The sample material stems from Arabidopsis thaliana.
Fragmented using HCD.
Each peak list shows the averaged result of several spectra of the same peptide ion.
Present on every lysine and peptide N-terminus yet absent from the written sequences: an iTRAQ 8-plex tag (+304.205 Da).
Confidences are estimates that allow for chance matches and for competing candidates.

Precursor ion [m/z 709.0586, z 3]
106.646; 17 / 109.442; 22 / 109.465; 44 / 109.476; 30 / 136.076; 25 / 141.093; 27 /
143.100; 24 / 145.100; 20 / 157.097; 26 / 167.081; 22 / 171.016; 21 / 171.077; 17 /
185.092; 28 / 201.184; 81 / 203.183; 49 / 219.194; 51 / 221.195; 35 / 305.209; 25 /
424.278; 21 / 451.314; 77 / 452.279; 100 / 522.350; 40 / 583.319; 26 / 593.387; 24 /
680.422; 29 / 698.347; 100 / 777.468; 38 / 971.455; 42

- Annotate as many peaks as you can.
  y1 +K at 451.314, y2 +A at 522.350, y3 +A at 593.387, y4 +S at 680.422, y5 +P at 777.468, b1 +F at 452.279, b2 +M at 583.319, b3 +D at 698.347, b6-H2O at 971.455, a1 at 424.278, internal-PS-CO at 157.097, internal-PS-H2O at 167.081, internal-PS at 185.092, intact tag at 305.209

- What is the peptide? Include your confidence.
  1) FMDFGSVFLPSAAK (confident, 99%)

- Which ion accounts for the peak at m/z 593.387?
  At m/z 593.387 the ion is y3, which denotes the last 3 residues (AAK), charge 1+.

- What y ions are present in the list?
  y1, y2, y3, y4 and y5.

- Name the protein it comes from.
  Ribonuclease TUDOR 1 (TSN1, Q8VZG7), residues 475 to 488.